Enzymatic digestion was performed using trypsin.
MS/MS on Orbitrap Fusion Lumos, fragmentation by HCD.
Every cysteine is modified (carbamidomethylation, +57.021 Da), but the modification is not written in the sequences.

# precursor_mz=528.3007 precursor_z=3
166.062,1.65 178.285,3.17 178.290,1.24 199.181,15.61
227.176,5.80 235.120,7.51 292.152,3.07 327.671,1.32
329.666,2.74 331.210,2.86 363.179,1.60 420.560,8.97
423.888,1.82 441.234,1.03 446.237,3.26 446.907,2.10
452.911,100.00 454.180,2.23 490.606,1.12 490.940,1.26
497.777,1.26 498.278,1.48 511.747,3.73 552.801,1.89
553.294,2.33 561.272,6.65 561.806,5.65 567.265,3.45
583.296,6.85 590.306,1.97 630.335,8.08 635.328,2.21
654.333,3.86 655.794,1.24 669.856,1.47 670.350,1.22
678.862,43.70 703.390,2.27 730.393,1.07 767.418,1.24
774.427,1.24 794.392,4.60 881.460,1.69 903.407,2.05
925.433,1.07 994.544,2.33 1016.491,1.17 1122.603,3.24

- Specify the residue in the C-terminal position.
  Arginine, symbol R.

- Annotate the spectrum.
  331.210 y3, 446.237 y4, 583.296 y5, 292.152 y5++, 654.333 y6, 327.671 y6++, 767.418 y7, 881.460 y8, 441.234 y8++, 994.544 y9, 497.777 y9++, 1122.603 y10, 561.806 y10++, 630.335 y11++, 420.560 y11+++, 678.862 y12++, 452.911 y12+++, 490.606 y13+++, 227.176 b2, 552.801 y10-H2O++, 553.294 y10-NH3++, 669.856 y12-H2O++, 670.350 y12-NH3++, 199.181 a2, 235.120 int(PH), 363.179 int(PHQ), 590.306 int(PHQLN), 703.390 int(PHQLNI), 490.940 y13+++ iso1, 498.278 y9++ iso1

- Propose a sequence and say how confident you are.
  LIPHQLNIAHDVGR - very high, 99%